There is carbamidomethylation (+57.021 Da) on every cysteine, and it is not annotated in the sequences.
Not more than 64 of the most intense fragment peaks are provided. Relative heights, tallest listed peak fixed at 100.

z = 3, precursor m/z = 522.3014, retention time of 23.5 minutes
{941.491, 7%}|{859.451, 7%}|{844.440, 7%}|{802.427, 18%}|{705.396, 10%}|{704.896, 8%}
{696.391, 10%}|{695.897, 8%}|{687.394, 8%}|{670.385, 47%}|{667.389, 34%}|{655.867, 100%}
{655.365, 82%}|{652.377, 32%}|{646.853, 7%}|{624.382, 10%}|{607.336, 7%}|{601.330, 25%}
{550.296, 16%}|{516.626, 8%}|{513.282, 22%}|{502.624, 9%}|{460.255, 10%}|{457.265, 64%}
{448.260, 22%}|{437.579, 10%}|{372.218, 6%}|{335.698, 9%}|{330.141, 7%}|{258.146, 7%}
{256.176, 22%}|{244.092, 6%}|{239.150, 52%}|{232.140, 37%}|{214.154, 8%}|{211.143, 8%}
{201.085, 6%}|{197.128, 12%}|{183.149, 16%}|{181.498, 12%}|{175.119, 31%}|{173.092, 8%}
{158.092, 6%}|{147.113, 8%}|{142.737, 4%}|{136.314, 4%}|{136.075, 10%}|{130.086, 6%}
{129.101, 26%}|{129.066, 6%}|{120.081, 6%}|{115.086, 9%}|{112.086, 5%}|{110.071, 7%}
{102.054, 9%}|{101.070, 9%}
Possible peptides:
* VRPIGESRPLVEGR, 0.99
Modifications: none; Elemental formula: C67H117N23O20; Calculated mass: 1563.8845 Da; Precursor error: -1.4 ppm; Intensity explained: 67%; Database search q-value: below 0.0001; From protein: Zinc finger (CCCH type) motif-containing protein (TGME49_202900, S8F973); Residues: 1259-1272; Observed mass: 1563.882 Da; Order not shown by the fragments: V1-R2, P3-I4, G5-E6, S7-R8, P9-L10, V11-E12
Peaks accounted for:
{941.491, 7%} "unassigned"|{859.451, 7%} "unassigned"|{844.440, 7%} "unassigned"|{802.427, 18%} "unassigned"|{705.396, 10%} "unassigned"|{704.896, 8%} "unassigned"
{696.391, 10%} "unassigned"|{695.897, 8%} "b13++"|{687.394, 8%} "unassigned"|{670.385, 47%} "y6+"|{667.389, 34%} "b12++"|{655.867, 100%} "y12++ 13C"
{655.365, 82%} "y12++"|{652.377, 32%} "b6+"|{646.853, 7%} "y12-NH3++"|{624.382, 10%} "a6+"|{607.336, 7%} "unassigned"|{601.330, 25%} "unassigned"
{550.296, 16%} "y10++"|{516.626, 8%} "precursor-NH3+++"|{513.282, 22%} "unassigned"|{502.624, 9%} "unassigned"|{460.255, 10%} "y4+"|{457.265, 64%} "y8++"
{448.260, 22%} "b8++"|{437.579, 10%} "unassigned"|{372.218, 6%} "unassigned"|{335.698, 9%} "y6++"|{330.141, 7%} "unassigned"|{258.146, 7%} "unassigned"
{256.176, 22%} "b2+"|{244.092, 6%} "unassigned"|{239.150, 52%} "b2-NH3+"|{232.140, 37%} "y2+"|{214.154, 8%} "unassigned"|{211.143, 8%} "int PI"
{201.085, 6%} "unassigned"|{197.128, 12%} "unassigned"|{183.149, 16%} "int PI-CO"|{181.498, 12%} "unassigned"|{175.119, 31%} "y1+"|{173.092, 8%} "unassigned"
{158.092, 6%} "y1-NH3+"|{147.113, 8%} "unassigned"|{142.737, 4%} "unassigned"|{136.314, 4%} "unassigned"|{136.075, 10%} "unassigned"|{130.086, 6%} "unassigned"
{129.101, 26%} "unassigned"|{129.066, 6%} "unassigned"|{120.081, 6%} "b2-NH3++"|{115.086, 9%} "unassigned"|{112.086, 5%} "immonium R-NH3"|{110.071, 7%} "unassigned"
{102.054, 9%} "immonium E"|{101.070, 9%} "unassigned"

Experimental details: Material from Toxoplasma gondii ME49 was analysed. Sample conditions: strain: ME49; extract: in-gel tryptic digest. The protein sample was treated with trypsin for digestion. These spectra were measured on Orbitrap Eclipse.